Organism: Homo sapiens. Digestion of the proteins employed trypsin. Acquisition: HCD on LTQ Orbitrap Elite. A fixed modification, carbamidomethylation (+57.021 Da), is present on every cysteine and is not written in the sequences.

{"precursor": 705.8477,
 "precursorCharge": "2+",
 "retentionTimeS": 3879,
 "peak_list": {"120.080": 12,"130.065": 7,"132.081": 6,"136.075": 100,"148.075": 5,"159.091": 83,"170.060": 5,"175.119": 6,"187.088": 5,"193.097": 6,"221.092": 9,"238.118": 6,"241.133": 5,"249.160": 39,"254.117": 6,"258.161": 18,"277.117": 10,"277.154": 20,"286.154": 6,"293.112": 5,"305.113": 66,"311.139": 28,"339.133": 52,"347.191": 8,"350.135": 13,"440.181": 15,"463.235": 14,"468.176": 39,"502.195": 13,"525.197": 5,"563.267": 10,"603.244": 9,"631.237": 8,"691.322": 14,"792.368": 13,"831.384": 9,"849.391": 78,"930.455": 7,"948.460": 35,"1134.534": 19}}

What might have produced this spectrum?
  YLWVGTGASEAEK (very high)

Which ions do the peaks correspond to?
ion	m/z
imm(Y)	136.075
imm(W)	159.091
y9	849.391
a2	249.160
y10	948.460
b2	277.154
y11	1134.534
int WV-28	258.161
b3	463.235
y7	691.322
y8	792.368
y5	563.267
y9-18	831.384
y3	347.191
y10-18	930.455
int WV	286.154

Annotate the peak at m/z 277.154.
The signal at m/z 277.154 corresponds to b2, namely the first 2 residues (YL), charge 1+.

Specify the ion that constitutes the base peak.
The peak at m/z 136.075 belongs to imm(Y), i.e. the immonium ion of tyrosine.

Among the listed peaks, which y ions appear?
y3, y5, y7, y8, y9, y10 and y11.

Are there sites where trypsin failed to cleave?
None.